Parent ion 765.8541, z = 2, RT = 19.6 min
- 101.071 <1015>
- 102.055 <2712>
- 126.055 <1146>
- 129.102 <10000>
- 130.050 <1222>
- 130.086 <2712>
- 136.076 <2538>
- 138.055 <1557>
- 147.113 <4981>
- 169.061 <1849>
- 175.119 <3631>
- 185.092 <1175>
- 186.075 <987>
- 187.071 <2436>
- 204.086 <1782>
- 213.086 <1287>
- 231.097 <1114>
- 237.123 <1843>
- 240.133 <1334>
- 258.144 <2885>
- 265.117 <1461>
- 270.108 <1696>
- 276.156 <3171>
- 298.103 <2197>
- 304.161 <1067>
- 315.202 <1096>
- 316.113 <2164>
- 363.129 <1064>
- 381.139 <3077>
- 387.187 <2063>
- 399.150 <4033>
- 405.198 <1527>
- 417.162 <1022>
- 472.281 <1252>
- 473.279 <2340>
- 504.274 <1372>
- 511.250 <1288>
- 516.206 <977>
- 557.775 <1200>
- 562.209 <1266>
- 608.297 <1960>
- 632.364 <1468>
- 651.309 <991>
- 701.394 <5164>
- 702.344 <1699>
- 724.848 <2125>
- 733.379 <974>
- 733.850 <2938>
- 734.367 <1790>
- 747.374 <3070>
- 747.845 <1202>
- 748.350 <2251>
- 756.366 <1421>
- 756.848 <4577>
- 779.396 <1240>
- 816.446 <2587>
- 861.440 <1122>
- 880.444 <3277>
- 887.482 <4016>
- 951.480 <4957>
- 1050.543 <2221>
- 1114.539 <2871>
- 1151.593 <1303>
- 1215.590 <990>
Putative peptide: EGETYATM(ox)KVEEK
Est. probability: 99%
Alternative assignments: none
Modified residues: oxidation on M8
Molecular formula: C64H103N15O26S
Theoretical neutral mass: 1529.6919 Da
Precursor mass error: +1.1 ppm
Cleavages seen: 10 of 12
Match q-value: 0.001
Neutral mass: 1529.694 Da
Fragment annotation: [(102.06, "a1"), (129.10, "y1-18"), (130.09, "y1-17"), (136.08, "immonium Y"), (147.11, "y1"), (169.06, "b2-18"), (187.07, "b2"), (213.09, "int(ET-18)"), (231.10, "int(ET)"), (237.12, "int(TY-28)"), (258.14, "y2-18"), (265.12, "int(TY)"), (276.16, "y2"), (298.10, "b3-18"), (316.11, "b3"), (387.19, "y3-18"), (399.15, "b4-18"), (405.20, "y3"), (417.16, "b4"), (557.78, "y9^2+"), (562.21, "b5-18"), (608.30, "y10^2+"), (632.36, "y5"), (733.85, "p-64^2+"), (756.85, "p-18^2+"), (779.40, "y6"), (816.45, "y7-64"), (880.44, "y7"), (887.48, "y8-64"), (951.48, "y8"), (1050.54, "y9-64"), (1114.54, "y9"), (1151.59, "y10-64"), (1215.59, "y10")]

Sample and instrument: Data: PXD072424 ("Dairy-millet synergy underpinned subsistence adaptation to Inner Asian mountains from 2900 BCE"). Experimental condition: organism: Homo sapiens; material: dental calculus; extract: EDTA demineralization, FASP tryptic digest. enzyme=trypsin. Data were collected on Q Exactive HF.